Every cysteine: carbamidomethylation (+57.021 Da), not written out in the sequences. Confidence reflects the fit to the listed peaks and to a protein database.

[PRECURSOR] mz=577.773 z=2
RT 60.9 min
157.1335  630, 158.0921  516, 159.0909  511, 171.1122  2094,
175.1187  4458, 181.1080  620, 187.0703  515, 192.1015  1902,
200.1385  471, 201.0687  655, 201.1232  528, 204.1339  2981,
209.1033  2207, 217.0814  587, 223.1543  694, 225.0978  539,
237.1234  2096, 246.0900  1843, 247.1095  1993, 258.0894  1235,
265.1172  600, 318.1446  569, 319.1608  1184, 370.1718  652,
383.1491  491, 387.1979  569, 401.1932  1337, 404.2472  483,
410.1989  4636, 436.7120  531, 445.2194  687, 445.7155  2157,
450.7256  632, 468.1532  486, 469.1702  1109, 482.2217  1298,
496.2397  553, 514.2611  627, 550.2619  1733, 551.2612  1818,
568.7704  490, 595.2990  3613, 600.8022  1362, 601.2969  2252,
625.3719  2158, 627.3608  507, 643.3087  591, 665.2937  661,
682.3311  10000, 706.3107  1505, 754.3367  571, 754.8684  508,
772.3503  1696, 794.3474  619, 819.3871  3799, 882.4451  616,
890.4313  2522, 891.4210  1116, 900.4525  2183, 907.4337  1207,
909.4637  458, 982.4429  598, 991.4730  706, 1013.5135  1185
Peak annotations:
mz,ion
158.0921,y1-NH3
175.1187,y1
181.1080,internal AH-CO
201.1232,internal SL
209.1033,internal AH
225.0978,internal HS
237.1234,a2
247.1095,b2-H2O
265.1172,b2
318.1446,b3-H2O
401.1932,y6-H2O^2
410.1989,y6^2
436.7120,y7-H2O^2
445.7155,y7^2
496.2397,y8^2
568.7704,parent-H2O^2
595.2990,y4
682.3311,y5
819.3871,y6
890.4313,y7
991.4730,y8
Match: YTAHSLCFR (prob. 99%)
PTMs: only the fixed ones; Monoisotopic mass: 1153.5339 Da; Matched intensity: 49%; Backbone bonds with an ion: 6 of 8; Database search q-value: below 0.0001; Order not shown by the fragments: L6-F8

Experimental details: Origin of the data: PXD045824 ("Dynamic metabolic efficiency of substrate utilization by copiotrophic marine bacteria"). Species in the dataset: Alteromonas macleodii and Ruegeria pomeroyi DSS-3. The sample: strain: DSS-3; material: cells; medium: acetate. Enzyme used for proteolysis: trypsin. Spectra from Orbitrap Fusion.